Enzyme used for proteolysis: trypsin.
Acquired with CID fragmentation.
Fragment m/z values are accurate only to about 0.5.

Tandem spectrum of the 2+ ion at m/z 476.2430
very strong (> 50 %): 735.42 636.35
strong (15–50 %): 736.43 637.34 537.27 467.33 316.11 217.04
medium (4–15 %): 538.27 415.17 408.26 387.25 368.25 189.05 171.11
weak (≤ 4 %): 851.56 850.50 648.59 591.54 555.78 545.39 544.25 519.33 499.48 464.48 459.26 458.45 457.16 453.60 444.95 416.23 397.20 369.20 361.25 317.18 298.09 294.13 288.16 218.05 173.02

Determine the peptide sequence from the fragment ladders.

The precursor ion at m/z 476.2430 carries charge 2+, so its neutral mass is 950.471 Da.

Reading the y ions from the C-terminus, with water plus a proton (19.018) as the start:
y(n) 408.26: +389.24 = residues left unassigned
y(n) 537.27: +129.01 = E
y(n) 636.35: +99.08 = V
y(n) 735.42: +99.07 = V
y(n) 850.50: +115.08 = D
Step from the final y ion to the whole peptide (MH+): 100.98 = T

In the b series, reading runs from the N-terminus and begins at a proton (1.007):
b2 217.04: +216.03 = perhaps C + L/I, or D + T, or E + S (order unknown)
b3 316.11: +99.07 = V
b4 415.17: +99.06 = V
b5 544.25: +129.08 = E
From the last b ion to the whole peptide (MH+ - H2O): 389.22 = residues left unassigned

Sequence with mass gaps: TDVVE[gap 389.24].

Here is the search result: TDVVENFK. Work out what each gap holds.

NFK accounts for the 389.24 gap (calc. 389.206).
The whole peptide comes to 950.471 Da, against 950.471 measured.

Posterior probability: 99%
Labelled peaks: 189.05 [a2+], 217.04 [b2+], 288.16 [a3+], 316.11 [b3+], 368.25 [y6++], 387.25 [a4+], 397.20 [b4-H2O+], 408.26 [y3+], 415.17 [b4+], 416.23 [b4+ isotope], 467.33 [p-H2O++], 537.27 [y4+], 538.27 [y4+ isotope], 544.25 [b5+], 545.39 [b5+ isotope], 636.35 [y5+], 637.34 [y5+ isotope], 735.42 [y6+], 736.43 [y6+ isotope], 850.50 [y7+], 851.56 [y7+ isotope]